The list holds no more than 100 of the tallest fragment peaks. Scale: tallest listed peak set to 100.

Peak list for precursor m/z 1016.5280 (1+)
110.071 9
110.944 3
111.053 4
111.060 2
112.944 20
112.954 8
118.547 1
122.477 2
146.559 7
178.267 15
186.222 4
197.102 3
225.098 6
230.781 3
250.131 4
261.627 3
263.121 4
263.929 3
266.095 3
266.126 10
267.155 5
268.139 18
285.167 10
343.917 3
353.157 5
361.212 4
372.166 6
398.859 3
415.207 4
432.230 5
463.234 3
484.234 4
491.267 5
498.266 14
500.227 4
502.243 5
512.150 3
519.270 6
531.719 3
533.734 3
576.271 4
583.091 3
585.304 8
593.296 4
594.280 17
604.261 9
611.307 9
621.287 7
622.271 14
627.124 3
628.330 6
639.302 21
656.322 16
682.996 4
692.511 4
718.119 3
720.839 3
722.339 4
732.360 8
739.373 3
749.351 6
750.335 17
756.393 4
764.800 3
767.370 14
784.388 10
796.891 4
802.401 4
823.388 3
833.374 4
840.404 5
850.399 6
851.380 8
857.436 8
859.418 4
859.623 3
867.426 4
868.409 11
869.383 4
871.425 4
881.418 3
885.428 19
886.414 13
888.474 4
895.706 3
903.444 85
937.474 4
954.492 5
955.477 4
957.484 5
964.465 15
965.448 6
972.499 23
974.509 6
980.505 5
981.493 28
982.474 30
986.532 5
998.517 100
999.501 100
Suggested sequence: QRFSHQTL
Match confidence: 99%
Modifications: none
Formula: C44H69N15O13
Error: +0.8 ppm
Protein's organism: Homo sapiens
Observed mass: 1015.521 Da
Order not fixed by the main ion series: none
Fragment assignments:
| m/z | ion |
|---|---|
| 110.071 | imm(H) |
| 285.167 | b2 |
| 353.157 | SHQ internal |
| 361.212 | y3 |
| 372.166 | FSH internal |
| 432.230 | b3 |
| 498.266 | y4 |
| 500.227 | FSHQ internal |
| 502.243 | b4-NH3 |
| 519.270 | b4 |
| 585.304 | y5 |
| 628.330 | a5 |
| 639.302 | b5-NH3 |
| 656.322 | b5 |
| 732.360 | y6 |
| 756.393 | a6 |
| 767.370 | b6-NH3 |
| 784.388 | b6 |
| 857.436 | a7 |
| 867.426 | b7-H2O |
| 868.409 | b7-NH3 |
| 871.425 | y7-NH3 |
| 885.428 | b7 |
| 888.474 | y7 |
| 998.517 | precursor-H2O |
| 999.501 | precursor-NH3 |

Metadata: The sample derives from Homo sapiens. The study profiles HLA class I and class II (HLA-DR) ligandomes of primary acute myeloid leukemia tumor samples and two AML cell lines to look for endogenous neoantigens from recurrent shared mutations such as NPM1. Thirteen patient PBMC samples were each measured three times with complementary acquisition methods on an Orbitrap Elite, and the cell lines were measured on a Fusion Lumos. Sample details: clinical group: acute myeloid leukemia; extract: HLA-bound peptides (immunoprecipitation). No protease was used to prepare these peptides. Fragmented using HCD.